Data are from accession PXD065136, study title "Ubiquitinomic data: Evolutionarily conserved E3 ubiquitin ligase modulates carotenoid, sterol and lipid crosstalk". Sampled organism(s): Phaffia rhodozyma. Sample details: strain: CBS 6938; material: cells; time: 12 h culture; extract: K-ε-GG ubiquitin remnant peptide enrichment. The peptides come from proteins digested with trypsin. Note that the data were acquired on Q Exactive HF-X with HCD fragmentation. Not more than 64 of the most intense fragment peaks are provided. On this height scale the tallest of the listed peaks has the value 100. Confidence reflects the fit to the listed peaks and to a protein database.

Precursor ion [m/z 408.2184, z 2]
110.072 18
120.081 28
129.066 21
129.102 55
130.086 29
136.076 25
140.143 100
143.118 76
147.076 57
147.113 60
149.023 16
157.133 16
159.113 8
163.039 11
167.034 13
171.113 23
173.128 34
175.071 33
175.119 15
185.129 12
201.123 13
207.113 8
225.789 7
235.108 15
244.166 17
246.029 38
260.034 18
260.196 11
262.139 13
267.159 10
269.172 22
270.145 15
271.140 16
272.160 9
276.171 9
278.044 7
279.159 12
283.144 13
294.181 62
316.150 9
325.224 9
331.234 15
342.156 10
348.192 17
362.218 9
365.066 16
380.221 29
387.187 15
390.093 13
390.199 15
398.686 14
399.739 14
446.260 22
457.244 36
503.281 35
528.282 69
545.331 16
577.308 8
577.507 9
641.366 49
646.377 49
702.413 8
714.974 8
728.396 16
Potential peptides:
1. SSLAYFK - confident
Modified residues: none | Calculated monoisotopic mass: 814.4225 Da | Precursor mass error: -0.3 ppm | Share of listed intensity explained: 39% | Bond coverage: 6 of 6 | Protein's organism: Phaffia rhodozyma | Precursor neutral mass: 814.422 Da
Ions assigned:
| m/z | ion |
|---|---|
| 120.081 | Imm-F |
| 129.102 | y1-H2O |
| 130.086 | y1-NH3 |
| 136.076 | Imm-Y |
| 147.076 | a2 |
| 147.113 | y1 |
| 175.071 | b2 |
| 270.145 | b3-H2O |
| 272.160 | internal SLA |
| 276.171 | y2-H2O |
| 294.181 | y2 |
| 348.192 | internal LAY |
| 457.244 | y3 |
| 528.282 | y4 |
| 641.366 | y5 |
| 728.396 | y6 |